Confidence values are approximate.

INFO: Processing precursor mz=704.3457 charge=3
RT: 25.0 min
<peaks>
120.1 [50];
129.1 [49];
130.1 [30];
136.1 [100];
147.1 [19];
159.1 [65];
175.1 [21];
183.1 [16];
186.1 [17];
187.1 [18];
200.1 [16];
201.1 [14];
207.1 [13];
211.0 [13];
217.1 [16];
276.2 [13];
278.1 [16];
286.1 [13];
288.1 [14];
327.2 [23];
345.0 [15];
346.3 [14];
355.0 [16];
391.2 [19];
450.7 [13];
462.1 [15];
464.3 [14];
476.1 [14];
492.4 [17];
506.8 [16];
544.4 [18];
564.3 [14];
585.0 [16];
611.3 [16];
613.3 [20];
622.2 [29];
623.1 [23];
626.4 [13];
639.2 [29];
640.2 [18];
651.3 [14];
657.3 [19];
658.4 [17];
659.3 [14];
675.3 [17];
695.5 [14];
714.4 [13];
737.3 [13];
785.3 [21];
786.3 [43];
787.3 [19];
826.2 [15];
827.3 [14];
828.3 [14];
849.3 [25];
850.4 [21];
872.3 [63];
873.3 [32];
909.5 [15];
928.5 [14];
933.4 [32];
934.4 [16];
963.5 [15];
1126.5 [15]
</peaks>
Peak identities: immonium F at 120.1; y1-H2O at 129.1; immonium Y at 136.1; y1 at 147.1; y2 at 276.2; y3 at 391.2; y4 at 462.1; b8^2+ at 506.8; a5 or b10-H2O^2+ at 611.3; y5 at 622.2; b5 at 639.2; y6 at 785.3; b7 at 849.3; y7 at 872.3; y7 M+1 at 873.3; b15-H2O^2+ at 909.5; b9 at 1126.5
ID: ILHQFPLYNISYC[+57.0215]ADEK
Assignment confidence: very strong
Other possibilities: none
Modified residues: carbamidomethylation on C13; Calculated monoisotopic mass: 2110.0194 Da; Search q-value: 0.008; From protein: PTB domain-containing adapter protein ced-6 (ced-6, Q7JUY7); Observed mass: 2110.015 Da; Order taken from the database: I1-F5, P6-L7

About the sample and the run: Species in the dataset: Drosophila melanogaster and Homo sapiens. Digestion protease: trypsin. Note that the instrument was Orbitrap Fusion. Expect fragment mass errors of up to 0.5 m/z.